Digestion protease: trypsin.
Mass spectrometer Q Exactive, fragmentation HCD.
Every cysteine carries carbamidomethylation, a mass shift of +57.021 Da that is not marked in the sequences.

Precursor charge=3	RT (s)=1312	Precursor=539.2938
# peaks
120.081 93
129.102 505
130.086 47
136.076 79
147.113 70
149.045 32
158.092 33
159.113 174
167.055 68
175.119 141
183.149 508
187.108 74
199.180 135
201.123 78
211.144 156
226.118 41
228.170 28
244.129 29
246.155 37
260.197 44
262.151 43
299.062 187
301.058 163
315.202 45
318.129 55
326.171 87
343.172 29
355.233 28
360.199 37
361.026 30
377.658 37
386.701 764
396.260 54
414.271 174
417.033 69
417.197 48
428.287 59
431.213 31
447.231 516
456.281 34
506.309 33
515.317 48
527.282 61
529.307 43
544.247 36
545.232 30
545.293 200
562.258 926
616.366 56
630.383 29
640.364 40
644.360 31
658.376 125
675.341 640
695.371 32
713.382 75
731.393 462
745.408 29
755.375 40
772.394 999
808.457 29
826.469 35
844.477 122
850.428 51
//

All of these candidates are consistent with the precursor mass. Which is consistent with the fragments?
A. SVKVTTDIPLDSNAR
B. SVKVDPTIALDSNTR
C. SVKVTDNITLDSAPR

Option A. Matches among the b and y ions: 15 for A, 5 for B and 5 for C.

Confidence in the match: 0.99
Marked peaks: y7 = 772.394, y5 = 562.258, y7^2+ = 386.701, y6 = 675.341, y4 = 447.231, int. IP-28 = 183.149, b7 = 731.393, a2 = 159.113, b4 = 414.271, int. IP = 211.144, y1 = 175.119, b8 = 844.477, int. DIP = 326.171, int. VT = 201.123, b7-18 = 713.382, b2 = 187.108, int. VKVT = 428.287, b6 = 616.366, int. TTD = 318.129, b4-18 = 396.260, int. VTTD = 417.197, b5 = 515.317, b3 = 315.202, y2 = 246.155, y3 = 360.199, y5-18 = 544.247, b8-18 = 826.469, y1-17 = 158.092, int. TTDI = 431.213, y5-17 = 545.232, y3-17 = 343.172, int. VK = 228.170